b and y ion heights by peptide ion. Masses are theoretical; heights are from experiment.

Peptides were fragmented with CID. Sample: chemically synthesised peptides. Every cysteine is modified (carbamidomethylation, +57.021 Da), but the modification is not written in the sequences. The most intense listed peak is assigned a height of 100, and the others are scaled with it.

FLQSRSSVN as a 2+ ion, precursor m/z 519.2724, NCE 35
232.129 7 y2
261.160 26 b2
319.161 38 y3
325.167 1 y6++
389.218 48 b3
403.711 9 b7++
406.193 9 y4
445.738 12 y8++
453.246 21 b8++
476.250 4 b4
562.294 8 y5
632.352 20 b5
649.326 56 y6
719.383 9 b6
777.385 89 y7
806.416 22 b7
890.469 2 y8
905.484 100 b8

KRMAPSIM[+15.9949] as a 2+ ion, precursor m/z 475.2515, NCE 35
166.053 49 y1
279.137 21 y2
285.203 4 b2
336.187 3 b6++
366.169 1 y3
392.729 42 b7++
411.204 2 y7++
416.244 8 b3
463.222 49 y4
487.281 37 b4
534.259 3 y5
584.334 8 b5
665.300 3 y6
671.366 11 b6
784.450 100 b7
821.401 9 y7

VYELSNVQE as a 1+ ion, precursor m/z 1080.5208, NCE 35
375.187 1 y3
489.230 2 y4
505.266 3 b4
576.262 9 y5
592.298 1 b5
689.346 17 y6
706.341 13 b6
805.409 100 b7
818.389 6 y7
933.468 29 b8

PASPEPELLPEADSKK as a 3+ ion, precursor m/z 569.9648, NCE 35
169.097 4 b2
256.129 7 b3
362.240 5 y3
387.703 77 y7++
444.245 13 y8++
477.267 7 y4
482.225 10 b5
500.787 8 y9++
548.304 12 y5
579.277 1 b6
613.835 31 y11++
677.346 6 y6
678.356 7 y12++
708.320 28 b7
726.883 28 y13++
770.399 50 y14++
774.399 100 y7
805.917 24 y15++
821.404 36 b8
887.483 6 y8
934.488 17 b9
1000.567 1 y9
1226.663 2 y11

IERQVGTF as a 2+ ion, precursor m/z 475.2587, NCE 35
166.086 63 y1
243.134 19 b2
267.134 26 y2
313.685 2 b5++
324.155 24 y3
392.719 100 b7++
399.235 10 b3
418.717 6 y7++
423.224 10 y4
527.294 17 b4
551.282 5 y5
626.362 99 b5
683.383 42 b6
707.383 73 y6
784.431 86 b7
836.426 9 y7

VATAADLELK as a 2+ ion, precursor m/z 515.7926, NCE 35
147.113 2 y1
171.113 21 b2
260.197 11 y2
272.160 13 b3
343.198 9 b4
344.697 13 y6++
389.239 7 y3
414.235 10 b5
430.740 51 y8++
466.258 2 y9++
502.324 7 y4
529.262 5 b6
617.350 18 y5
642.346 5 b7
688.388 47 y6
759.425 23 y7
771.388 8 b8
860.472 100 y8
884.472 8 b9
931.509 5 y9

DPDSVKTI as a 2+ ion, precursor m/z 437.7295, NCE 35
132.102 13 y1
213.087 46 b2
233.150 63 y2
321.658 1 b6++
328.114 57 b3
331.690 9 y6++
361.245 65 y3
372.182 23 b7++
380.216 100 y7++
415.146 94 b4
460.313 55 y4
514.214 40 b5
547.345 77 y5
642.309 53 b6
662.372 100 y6
743.357 73 b7

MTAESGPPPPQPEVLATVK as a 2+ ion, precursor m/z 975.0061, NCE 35
347.229 2 y3
418.266 3 y4
433.175 2 b4
520.207 2 b5
531.350 5 y5
541.316 3 y10++
577.229 4 b6
589.843 9 y11++
630.419 2 y6
638.369 8 y12++
674.281 4 b7
686.895 100 y13++
715.406 9 y14++
758.922 4 y15++
759.461 7 y7
771.334 4 b8
823.443 3 y16++
856.514 14 y8
858.962 4 y17++
868.387 5 b9
909.486 5 y18++
965.440 9 b10
984.572 2 y9
1081.625 7 y10
1093.498 7 b11
1178.678 13 y11
1275.731 23 y12
1319.594 1 b13
1372.783 31 y13
1418.662 4 b14
1429.805 12 y14
1516.837 6 y15
1531.746 2 b15
1602.783 4 b16

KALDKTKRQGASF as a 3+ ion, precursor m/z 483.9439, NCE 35
166.086 3 y1
253.118 3 y2
428.250 6 b4
447.743 4 y8++
511.791 22 y9++
535.327 3 b9++
556.345 1 b5
569.304 6 y10++
599.357 5 b11++
625.846 20 y11++
642.873 10 b12++
661.365 100 y12++
665.337 2 y6
793.432 1 y7
894.479 1 y8